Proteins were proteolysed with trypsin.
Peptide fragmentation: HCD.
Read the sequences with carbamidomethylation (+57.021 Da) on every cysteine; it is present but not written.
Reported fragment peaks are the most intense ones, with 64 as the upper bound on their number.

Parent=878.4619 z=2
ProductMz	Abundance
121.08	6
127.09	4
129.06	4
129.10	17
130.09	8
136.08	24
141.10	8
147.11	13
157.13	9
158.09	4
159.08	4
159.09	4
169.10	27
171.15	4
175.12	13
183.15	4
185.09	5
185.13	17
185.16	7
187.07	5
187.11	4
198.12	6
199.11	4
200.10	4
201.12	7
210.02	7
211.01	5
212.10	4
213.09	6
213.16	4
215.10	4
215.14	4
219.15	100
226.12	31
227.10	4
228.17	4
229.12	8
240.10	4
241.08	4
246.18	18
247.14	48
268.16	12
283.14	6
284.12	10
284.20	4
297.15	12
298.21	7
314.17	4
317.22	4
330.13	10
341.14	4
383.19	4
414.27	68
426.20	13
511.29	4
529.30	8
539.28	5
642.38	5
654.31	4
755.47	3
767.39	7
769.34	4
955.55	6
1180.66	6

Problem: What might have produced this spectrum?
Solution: FVVDDPQAELIDPAVK 99%

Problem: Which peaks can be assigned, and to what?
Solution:
219.15	a2+
414.27	y4+
247.14	b2+
226.12	internal PQ
169.10	internal PA
246.18	y2+
129.10	y1-H2O+
147.11	y1+
426.20	internal PQAE
268.16	internal PAV
297.15	internal PQA
330.13	internal VDD
284.12	internal DPA
141.10	internal PA-CO
130.09	y1-NH3+
529.30	y5+
229.12	internal ID
201.12	internal ID-CO
198.12	internal PQ-CO
213.09	internal DP
1180.66	y11+
955.55	y9+
185.09	internal DP-CO
642.38	y6+
539.28	internal PQAEL
215.10	internal VD
511.29	y5-H2O+
317.22	y3+
383.19	internal DPAV
314.17	internal VVD
187.11	internal VD-CO
228.17	y2-H2O+
341.14	internal DPQ
200.10	internal QA
755.47	y7+

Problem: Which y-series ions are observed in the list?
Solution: y1, y2, y3, y4, y5, y6, y7, y9 and y11.

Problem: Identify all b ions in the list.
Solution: b2.

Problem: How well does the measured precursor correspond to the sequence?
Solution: Theory gives m/z 878.4618; the error is then +0.1 ppm.